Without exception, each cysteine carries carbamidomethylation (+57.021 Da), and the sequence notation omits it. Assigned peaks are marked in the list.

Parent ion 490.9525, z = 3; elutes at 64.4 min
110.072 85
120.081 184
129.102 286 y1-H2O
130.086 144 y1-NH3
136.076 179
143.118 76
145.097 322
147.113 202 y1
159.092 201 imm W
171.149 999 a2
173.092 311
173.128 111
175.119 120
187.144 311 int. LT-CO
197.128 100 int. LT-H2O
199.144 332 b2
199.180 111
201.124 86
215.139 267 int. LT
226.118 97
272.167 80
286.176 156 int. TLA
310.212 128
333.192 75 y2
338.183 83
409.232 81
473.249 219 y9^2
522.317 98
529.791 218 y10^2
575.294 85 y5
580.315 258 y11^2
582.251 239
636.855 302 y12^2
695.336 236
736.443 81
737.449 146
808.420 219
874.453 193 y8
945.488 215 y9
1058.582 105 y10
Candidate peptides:
1. VVLTLAGNKGNAWK (confidence 0.99)
Formula: C67H111N19O18
Calculated monoisotopic mass: 1469.8354 Da
Precursor error: +0.2 ppm
Bond coverage: 8 of 13
Taxon: Nematostella vectensis
Order not shown by the fragments: G7-K9, G10-A12

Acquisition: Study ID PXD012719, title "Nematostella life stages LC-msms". The sample comes from Nematostella vectensis. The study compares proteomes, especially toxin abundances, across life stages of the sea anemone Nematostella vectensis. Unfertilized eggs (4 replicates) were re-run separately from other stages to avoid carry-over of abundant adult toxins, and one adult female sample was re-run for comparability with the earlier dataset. Protease for the digest: trypsin. Precursors were fragmented using HCD; instrument: Q Exactive.